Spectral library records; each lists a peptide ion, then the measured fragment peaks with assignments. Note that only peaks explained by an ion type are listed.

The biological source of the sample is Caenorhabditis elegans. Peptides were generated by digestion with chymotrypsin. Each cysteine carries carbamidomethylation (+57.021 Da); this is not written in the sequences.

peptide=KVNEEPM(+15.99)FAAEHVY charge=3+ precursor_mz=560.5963
281.15 6 y2
300.65 5 b5^2
325.19 7 b3-NH3
338.15 35 int. AEH
366.18 6 int. EHV
373.14 10 int. NEE
409.18 22 int. AAEH
418.21 19 y3
437.21 18 int. AEHV
453.25 7 b4-H2O
471.26 12 b4
547.25 5 y4
572.30 9 a5
582.29 20 b5-H2O
600.30 100 b5
618.29 15 y5
689.33 17 y6
697.35 13 b6
780.39 10 b7-CH4SO
826.38 5 b7-H2O
836.40 17 y7
844.39 31 b7
1069.53 5 b10-CH4SO
Chance of being right: 99%

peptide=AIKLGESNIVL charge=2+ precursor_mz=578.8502
132.10 10 y1
157.13 23 a2
185.13 9 b2
231.17 25 y2
327.20 11 int. NIV
407.23 6 b8^2
426.31 9 b4
428.25 5 int. KLGE
483.33 8 b5
612.37 10 b6
699.40 9 b7
795.43 8 b8-H2O
796.42 20 b8-NH3
813.45 100 b8
898.54 12 a9
926.53 35 b9
972.57 6 y9
Chance of being right: 99%